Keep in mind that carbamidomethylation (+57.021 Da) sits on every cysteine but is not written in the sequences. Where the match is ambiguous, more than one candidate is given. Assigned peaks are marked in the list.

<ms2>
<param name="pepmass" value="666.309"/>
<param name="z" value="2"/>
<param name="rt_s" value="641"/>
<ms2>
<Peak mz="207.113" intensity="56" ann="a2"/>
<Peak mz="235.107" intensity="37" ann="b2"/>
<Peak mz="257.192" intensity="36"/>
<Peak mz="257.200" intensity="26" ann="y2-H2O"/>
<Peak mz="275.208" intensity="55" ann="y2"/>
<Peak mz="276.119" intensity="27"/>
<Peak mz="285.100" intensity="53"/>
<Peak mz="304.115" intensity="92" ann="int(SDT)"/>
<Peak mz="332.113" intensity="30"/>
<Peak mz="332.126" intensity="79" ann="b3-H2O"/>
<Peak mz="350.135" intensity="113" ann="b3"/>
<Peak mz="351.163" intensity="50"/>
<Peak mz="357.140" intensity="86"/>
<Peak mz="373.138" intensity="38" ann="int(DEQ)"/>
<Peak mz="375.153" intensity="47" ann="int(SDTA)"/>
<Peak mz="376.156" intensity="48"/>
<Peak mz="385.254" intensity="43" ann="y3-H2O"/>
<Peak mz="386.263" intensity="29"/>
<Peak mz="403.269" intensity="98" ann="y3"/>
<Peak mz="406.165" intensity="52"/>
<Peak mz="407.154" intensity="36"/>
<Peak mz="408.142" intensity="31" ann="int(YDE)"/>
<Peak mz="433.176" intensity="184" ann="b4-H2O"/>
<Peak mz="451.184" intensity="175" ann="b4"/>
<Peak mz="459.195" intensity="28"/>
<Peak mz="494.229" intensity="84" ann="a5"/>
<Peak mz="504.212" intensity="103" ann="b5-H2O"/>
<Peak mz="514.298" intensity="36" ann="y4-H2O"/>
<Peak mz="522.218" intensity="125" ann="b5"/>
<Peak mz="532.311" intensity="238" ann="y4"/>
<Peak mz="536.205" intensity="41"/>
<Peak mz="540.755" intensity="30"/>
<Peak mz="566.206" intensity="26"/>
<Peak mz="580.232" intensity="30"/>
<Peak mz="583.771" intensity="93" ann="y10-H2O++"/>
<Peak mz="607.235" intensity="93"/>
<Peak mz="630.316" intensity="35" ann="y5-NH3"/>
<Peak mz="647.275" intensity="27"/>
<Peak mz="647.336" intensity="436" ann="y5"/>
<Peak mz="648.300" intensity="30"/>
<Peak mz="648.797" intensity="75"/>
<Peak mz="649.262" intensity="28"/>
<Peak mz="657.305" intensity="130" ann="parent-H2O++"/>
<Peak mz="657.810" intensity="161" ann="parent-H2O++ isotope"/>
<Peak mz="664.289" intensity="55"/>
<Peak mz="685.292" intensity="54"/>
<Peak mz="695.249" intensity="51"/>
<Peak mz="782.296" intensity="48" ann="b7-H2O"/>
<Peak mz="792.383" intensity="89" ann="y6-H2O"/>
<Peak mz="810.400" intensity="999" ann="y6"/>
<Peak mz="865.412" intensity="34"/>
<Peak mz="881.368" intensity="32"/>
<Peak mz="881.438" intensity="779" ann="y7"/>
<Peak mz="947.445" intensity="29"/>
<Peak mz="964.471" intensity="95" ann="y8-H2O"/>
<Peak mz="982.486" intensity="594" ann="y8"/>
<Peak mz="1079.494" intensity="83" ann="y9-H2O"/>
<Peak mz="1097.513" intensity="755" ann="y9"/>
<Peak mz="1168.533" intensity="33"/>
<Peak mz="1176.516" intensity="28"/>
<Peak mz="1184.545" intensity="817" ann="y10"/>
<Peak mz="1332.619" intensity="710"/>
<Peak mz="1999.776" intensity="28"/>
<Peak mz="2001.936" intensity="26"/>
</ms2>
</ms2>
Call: FSDTAYDEQKK
How sure: confident, 99%
Mods: none
Calculated monoisotopic mass: 1330.6041 Da
Matched intensity: 78%
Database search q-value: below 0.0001
Neutral mass: 1330.603 Da
Residues the ladder does not order: none

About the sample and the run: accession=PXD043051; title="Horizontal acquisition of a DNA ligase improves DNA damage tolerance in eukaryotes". The sample material stems from Adineta vaga. Conditions of this sample: material: whole animal soluble protein extract. Cleaved with trypsin. Acquisition instrument: timsTOF Pro.